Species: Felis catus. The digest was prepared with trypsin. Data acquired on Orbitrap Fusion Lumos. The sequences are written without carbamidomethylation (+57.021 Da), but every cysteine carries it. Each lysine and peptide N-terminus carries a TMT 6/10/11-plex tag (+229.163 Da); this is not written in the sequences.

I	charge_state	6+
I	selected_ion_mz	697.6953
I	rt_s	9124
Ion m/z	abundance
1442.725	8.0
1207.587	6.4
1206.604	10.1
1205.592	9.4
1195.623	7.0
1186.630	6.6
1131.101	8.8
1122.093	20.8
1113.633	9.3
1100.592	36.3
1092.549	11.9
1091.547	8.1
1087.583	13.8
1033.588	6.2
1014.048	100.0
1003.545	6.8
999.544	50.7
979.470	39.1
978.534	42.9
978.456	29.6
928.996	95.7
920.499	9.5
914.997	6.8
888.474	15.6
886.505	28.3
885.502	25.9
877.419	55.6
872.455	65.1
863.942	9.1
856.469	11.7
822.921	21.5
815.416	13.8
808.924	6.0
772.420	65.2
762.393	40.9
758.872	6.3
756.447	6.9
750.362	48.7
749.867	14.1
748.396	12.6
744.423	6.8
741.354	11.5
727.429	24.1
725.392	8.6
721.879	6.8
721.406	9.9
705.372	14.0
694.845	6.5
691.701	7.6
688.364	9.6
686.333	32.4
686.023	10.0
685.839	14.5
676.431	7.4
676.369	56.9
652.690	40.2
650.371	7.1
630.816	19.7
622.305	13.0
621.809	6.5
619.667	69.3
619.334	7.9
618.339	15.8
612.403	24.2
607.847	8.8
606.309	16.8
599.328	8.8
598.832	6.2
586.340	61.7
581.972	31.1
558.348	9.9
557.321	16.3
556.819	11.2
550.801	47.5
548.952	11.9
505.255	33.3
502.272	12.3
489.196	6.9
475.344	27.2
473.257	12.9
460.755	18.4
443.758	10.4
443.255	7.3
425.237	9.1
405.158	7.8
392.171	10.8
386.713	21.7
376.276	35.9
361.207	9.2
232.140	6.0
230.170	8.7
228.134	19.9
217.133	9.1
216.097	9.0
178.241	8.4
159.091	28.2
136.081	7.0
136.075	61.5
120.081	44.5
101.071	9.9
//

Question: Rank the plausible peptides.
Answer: FNDLGEEHFRGLVLVAFSQYLQQCPFEDHVK
Match confidence: 99%

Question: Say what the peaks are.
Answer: [(101.071, "imm Q"), (120.081, "imm F"), (136.075, "imm Y"), (216.097, "internal SQ"), (230.170, "tag ion"), (376.276, "y1+"), (405.158, "internal CPF"), (475.344, "y2+"), (489.196, "internal PFED"), (502.272, "y6++"), (548.952, "b12+++"), (550.801, "y7++"), (581.972, "b13+++"), (606.309, "b3+"), (612.403, "y3+"), (619.667, "b14+++"), (621.809, "y8-H2O++"), (622.305, "y8-NH3++"), (630.816, "y8++"), (652.690, "b15+++"), (676.369, "b16+++"), (685.839, "y9-H2O++"), (686.333, "y9-NH3++"), (694.845, "y9++"), (725.392, "b17+++"), (727.429, "y4+"), (749.867, "y10-H2O++"), (750.362, "y10-NH3++"), (758.872, "y10++"), (815.416, "y11++"), (822.921, "b12++"), (856.469, "y5+"), (863.942, "b13-NH3++"), (872.455, "b13++"), (928.996, "b14++"), (978.534, "b15++"), (1003.545, "y6+"), (1014.048, "b16++"), (1087.583, "b17++"), (1100.592, "y7+"), (1122.093, "b18-H2O++"), (1131.101, "b18++")]

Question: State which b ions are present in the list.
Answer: b3, b12, b13, b14, b15, b16, b17 and b18.